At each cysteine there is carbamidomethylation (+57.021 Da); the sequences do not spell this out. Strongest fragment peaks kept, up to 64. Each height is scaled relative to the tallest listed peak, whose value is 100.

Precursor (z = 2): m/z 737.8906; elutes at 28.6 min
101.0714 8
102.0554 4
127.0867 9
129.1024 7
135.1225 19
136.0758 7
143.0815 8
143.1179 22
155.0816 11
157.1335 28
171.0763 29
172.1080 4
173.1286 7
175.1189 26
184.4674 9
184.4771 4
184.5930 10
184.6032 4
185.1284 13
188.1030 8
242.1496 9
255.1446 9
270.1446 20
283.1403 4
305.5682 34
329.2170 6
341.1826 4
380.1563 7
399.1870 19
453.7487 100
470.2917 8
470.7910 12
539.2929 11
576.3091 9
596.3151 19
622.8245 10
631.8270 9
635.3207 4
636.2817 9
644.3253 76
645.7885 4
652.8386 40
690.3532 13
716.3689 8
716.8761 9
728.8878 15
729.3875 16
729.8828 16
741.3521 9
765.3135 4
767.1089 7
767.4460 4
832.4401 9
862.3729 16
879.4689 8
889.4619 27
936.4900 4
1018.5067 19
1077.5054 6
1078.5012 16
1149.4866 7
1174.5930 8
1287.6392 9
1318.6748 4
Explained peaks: 175.1189 = y1, 539.2929 = y5, 596.3151 = y6, 453.7487 = y9(2+), 652.8386 = y13(2+), 341.1826 = b4, 879.4689 = b9, 936.4900 = b10, 255.1446 = y2-17, 832.4401 = y8-17, 889.4619 = y9-17, 1018.5067 = y10-17, 1174.5930 = y12-17, 1287.6392 = y13-17, 644.3253 = y13-17(2+), 143.1179 = a2, 728.8878 = p-18(2+), 127.0867 = GP-28 internal, 143.0815 = P(+15.99)G-28 internal, 155.0816 = GP internal, 171.0763 = P(+15.99)G internal, 270.1446 = P(+15.99)GV internal, 399.1870 = P(+15.99)GVE internal, 102.0554 = E immonium, 729.3875 = p-18(2+) iso1, 729.8828 = p-18(2+) iso2
Peptide call: GLP(+15.99)GVEGPRGPP(+15.99)GPR
How sure: doubtful, 35%

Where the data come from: Source organism: Mus musculus. Sample details: treatment: pulsed SILAC heavy lysine diet. The peptides come from proteins digested with trypsin. The fragments were produced by HCD.